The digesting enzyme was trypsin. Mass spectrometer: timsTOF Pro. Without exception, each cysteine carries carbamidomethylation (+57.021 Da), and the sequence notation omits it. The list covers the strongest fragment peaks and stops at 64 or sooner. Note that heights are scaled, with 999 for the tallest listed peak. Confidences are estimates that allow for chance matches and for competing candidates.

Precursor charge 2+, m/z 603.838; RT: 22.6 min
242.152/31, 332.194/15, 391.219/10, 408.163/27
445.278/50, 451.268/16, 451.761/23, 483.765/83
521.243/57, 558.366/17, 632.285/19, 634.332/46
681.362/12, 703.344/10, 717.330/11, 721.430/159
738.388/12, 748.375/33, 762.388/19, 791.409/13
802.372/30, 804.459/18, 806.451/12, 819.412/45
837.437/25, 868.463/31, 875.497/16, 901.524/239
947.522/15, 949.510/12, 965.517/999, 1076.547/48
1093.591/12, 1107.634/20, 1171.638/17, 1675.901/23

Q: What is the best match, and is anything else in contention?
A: LQPM(+15.99)YILNAK
Est. probability: 99%
Alternative assignments: n/a

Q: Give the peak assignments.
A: b2 (242.152) | y3 (332.194) | PM(+15.99)Y internal (408.163) | y4 (445.278) | PM(+15.99)YI internal (521.243) | y5 (558.366) | b5-NH3 (632.285) | PM(+15.99)YIL internal (634.332) | y6 (721.430) | PM(+15.99)YILN internal (748.375) | b6 (762.388) | y7 (868.463) | y8-CH4SO (901.524) | y8 (965.517) | y9-NH3 (1076.547) | y9 (1093.591)

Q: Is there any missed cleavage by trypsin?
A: Missed sites: 0.

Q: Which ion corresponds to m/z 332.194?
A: m/z 332.194 is labelled y3, which refers to the last 3 residues (NAK), charge 1+.

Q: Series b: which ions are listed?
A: b2 and b6.

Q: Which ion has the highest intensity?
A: The peak at m/z 965.517 is y8: the last 8 residues (PMYILNAK), charge 1+.